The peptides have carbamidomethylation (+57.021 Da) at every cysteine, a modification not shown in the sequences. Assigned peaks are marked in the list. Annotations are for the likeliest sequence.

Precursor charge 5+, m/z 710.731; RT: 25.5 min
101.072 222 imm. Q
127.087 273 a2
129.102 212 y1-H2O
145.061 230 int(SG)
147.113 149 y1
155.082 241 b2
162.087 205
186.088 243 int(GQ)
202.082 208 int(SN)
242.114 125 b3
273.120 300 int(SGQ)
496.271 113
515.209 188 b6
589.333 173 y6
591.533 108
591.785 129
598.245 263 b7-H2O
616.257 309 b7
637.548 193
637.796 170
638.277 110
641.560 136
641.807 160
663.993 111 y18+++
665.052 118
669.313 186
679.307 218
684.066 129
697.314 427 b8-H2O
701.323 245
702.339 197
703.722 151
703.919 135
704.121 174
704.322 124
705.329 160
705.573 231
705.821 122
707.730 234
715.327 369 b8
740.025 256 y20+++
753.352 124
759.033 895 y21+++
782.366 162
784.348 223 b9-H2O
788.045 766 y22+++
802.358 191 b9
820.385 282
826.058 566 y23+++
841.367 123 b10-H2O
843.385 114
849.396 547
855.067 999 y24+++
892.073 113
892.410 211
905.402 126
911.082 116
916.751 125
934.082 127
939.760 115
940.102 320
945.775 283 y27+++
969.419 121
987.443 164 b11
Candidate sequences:
#1 GPSGTDTVSGQSNSGNNGNNGKEREDSWKGASVQK - moderate, 80%
#2 PGSGTDTVSGQSNSGNNGNNGKEREDSWKGASVQK - very weak, 5%

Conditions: Sample species: Homo sapiens. Experimental condition: strain: HEK293T; medium: DMEM with 10% fetal calf serum and 2 mM glutamine; method: Q Exactive, HCD, label-free. Digestion protease: trypsin. MS2 fragmentation method: HCD.